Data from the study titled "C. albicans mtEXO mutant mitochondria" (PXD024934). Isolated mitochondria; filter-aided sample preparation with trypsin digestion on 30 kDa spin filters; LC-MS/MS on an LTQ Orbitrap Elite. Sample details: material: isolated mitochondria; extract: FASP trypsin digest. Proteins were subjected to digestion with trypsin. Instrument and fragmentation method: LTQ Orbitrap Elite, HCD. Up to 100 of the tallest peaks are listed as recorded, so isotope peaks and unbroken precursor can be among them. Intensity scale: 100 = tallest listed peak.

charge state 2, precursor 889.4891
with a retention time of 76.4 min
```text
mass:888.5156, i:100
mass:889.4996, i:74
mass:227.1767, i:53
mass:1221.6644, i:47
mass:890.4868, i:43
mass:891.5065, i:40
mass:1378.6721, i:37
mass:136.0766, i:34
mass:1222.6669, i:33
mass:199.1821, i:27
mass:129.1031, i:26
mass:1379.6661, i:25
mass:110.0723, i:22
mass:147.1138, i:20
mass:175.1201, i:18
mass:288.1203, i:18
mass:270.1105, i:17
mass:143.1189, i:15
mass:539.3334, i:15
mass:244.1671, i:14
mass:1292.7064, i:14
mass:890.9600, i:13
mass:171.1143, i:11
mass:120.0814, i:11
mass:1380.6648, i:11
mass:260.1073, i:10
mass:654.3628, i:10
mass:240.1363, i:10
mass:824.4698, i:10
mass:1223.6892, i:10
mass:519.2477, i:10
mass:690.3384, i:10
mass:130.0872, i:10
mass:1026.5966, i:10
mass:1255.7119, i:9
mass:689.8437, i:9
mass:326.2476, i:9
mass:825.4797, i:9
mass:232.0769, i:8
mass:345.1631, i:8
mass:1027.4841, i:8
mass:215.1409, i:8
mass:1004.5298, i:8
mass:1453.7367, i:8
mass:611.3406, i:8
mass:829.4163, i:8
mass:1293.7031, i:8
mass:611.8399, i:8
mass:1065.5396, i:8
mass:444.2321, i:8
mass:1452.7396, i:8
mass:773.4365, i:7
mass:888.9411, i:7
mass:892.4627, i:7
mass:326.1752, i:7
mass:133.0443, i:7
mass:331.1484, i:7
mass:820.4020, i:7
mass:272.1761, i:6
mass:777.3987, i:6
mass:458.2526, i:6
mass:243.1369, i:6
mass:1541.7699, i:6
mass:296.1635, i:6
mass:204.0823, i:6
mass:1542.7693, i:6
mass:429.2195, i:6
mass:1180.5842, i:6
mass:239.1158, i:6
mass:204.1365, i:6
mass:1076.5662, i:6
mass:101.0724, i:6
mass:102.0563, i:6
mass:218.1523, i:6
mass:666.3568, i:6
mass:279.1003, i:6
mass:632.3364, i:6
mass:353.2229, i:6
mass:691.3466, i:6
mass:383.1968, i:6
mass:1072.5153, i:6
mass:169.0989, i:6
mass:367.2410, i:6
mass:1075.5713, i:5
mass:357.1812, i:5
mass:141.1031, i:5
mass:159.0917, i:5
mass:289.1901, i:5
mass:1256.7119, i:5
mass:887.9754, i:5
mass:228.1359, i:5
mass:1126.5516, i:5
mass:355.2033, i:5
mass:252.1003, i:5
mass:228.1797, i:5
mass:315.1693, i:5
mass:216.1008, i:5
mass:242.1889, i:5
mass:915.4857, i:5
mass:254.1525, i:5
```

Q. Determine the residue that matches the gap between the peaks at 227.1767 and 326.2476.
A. Spacing 99.0709 -> valine (V), residue mass 99.0684.

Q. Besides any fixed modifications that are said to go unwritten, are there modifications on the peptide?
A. Yes. Modification list: carbamidomethylation on C4.

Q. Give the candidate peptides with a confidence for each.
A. ILVC[Carbamidomethyl]APSNVAVDHLAAK (prob. 99%)

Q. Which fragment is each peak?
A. [(110.0723, "imm H"), (129.1031, "y1-H2O"), (130.0872, "y1-NH3"), (133.0443, "imm C(cam)"), (147.1138, "y1"), (199.1821, "a2"), (218.1523, "y2"), (227.1767, "b2"), (228.1797, "b2 M+1"), (289.1901, "y3"), (326.2476, "b3"), (331.1484, "internal VC[Carbamidomethyl]A"), (444.2321, "internal LVC[Carbamidomethyl]A"), (539.3334, "y5"), (611.3406, "y12 2+"), (611.8399, "y12 2+ M+1"), (654.3628, "b6"), (824.4698, "y8"), (825.4797, "y8 M+1"), (1221.6644, "y12"), (1222.6669, "y12 M+1"), (1292.7064, "y13"), (1293.7031, "y13 M+1"), (1452.7396, "y14"), (1453.7367, "y14 M+1")]

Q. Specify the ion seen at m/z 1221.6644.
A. Peak m/z 1221.6644 -> y12: the last 12 residues (PSNVAVDHLAAK), charge 1+.